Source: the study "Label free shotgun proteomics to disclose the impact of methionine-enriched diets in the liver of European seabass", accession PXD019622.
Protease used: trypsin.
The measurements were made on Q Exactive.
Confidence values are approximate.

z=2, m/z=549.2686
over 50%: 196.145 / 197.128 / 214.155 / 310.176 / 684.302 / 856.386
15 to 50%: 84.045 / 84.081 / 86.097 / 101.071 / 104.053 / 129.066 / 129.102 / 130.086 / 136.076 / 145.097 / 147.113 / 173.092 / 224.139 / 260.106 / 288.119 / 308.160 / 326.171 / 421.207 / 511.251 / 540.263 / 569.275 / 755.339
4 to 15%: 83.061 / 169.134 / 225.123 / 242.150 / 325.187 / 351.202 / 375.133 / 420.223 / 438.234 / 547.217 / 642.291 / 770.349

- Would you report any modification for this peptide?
  No, nothing to report.

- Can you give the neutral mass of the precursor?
  1096.523 Da, which is the difference m/z − 1.00728 multiplied by 2.

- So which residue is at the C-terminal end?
  K, that is, lysine.

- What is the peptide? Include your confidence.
  1) QITADMQYK, probability 99%

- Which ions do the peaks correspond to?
  84.045  imm(Q-NH3)
84.081  imm(K-NH3)
86.097  imm(L/I)
101.071  a1
104.053  imm(M)
129.102  y1-H2O
130.086  y1-NH3
136.076  imm(Y)
145.097  internal TA-CO
147.113  y1
173.092  internal TA
214.155  a2
224.139  b2-H2O
225.123  b2-NH3
242.150  b2
260.106  internal MQ
288.119  internal TAD
310.176  y2
325.187  b3-H2O
326.171  b3-NH3
375.133  internal DMQ
420.223  y3-H2O
421.207  y3-NH3
438.234  y3
511.251  b5-H2O
540.263  precursor-H2O^2+
569.275  y4
642.291  b6-H2O
684.302  y5
755.339  y6
770.349  b7-H2O
856.386  y7

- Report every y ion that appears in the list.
  y1, y2, y3, y4, y5, y6 and y7.

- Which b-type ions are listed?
  b2.